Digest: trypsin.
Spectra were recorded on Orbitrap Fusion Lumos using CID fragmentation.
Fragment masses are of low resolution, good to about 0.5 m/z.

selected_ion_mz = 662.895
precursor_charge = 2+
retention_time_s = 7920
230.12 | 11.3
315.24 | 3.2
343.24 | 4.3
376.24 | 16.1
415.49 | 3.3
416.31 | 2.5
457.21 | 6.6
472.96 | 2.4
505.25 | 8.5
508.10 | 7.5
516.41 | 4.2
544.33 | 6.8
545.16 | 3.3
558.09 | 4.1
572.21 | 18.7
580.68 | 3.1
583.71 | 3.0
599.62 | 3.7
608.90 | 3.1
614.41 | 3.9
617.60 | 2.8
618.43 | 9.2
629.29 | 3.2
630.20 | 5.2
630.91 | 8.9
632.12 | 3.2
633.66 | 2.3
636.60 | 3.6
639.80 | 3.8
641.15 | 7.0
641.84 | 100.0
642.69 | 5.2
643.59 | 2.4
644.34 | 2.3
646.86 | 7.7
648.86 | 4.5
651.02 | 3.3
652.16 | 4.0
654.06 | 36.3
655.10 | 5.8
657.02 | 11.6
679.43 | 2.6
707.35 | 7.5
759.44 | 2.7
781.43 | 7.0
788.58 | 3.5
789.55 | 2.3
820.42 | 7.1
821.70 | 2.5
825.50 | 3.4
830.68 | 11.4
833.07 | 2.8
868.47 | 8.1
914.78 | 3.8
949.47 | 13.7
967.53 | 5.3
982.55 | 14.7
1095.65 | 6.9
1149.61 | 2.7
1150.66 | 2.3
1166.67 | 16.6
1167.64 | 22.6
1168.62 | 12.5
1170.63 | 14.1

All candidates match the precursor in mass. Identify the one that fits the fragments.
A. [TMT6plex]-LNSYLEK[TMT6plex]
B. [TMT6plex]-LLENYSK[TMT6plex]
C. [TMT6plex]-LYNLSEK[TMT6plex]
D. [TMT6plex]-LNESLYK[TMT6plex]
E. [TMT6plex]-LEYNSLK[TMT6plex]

Candidate A, [TMT6plex]-LNSYLEK[TMT6plex]. The counts of b and y ions that match are 12 for A, 4 for B, 6 for C, 7 for D and 4 for E.

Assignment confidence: confident
Annotation:
* 315.24 = a1
* 343.24 = b1
* 376.24 = y1
* 457.21 = b2
* 505.25 = y2
* 516.41 = a3
* 544.33 = b3
* 545.16 = b3 iso1
* 618.43 = y3
* 654.06 = p-H2O++
* 707.35 = b4
* 781.43 = y4
* 820.42 = b5
* 868.47 = y5
* 949.47 = b6
* 982.55 = y6